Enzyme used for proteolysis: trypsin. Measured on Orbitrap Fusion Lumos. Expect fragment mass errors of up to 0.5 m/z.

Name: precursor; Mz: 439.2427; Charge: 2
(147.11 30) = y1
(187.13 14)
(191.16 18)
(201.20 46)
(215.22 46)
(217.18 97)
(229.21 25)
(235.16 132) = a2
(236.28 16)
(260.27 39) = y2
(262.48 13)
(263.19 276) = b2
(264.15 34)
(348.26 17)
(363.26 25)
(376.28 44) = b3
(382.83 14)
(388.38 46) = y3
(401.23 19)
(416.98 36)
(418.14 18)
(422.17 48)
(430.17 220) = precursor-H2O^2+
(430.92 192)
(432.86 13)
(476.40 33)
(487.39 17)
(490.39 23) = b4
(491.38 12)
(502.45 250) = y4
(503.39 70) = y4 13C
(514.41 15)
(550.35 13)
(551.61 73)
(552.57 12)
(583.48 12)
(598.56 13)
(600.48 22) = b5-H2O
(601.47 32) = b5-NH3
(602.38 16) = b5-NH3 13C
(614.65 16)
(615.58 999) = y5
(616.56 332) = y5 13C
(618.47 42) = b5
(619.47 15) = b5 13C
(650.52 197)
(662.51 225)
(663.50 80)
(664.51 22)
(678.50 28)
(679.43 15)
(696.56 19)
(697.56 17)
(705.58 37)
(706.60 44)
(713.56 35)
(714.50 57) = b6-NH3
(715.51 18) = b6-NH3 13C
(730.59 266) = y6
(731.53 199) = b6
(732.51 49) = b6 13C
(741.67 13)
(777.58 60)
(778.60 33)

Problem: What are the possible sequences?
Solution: FDLNQIK, 99%

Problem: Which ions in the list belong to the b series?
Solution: b2, b3, b4, b5 and b6.

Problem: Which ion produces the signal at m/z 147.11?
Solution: The ion y1 gives the peak at m/z 147.11; it corresponds to the last residue (K), charge 1+.

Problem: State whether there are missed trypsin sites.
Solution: Zero missed sites.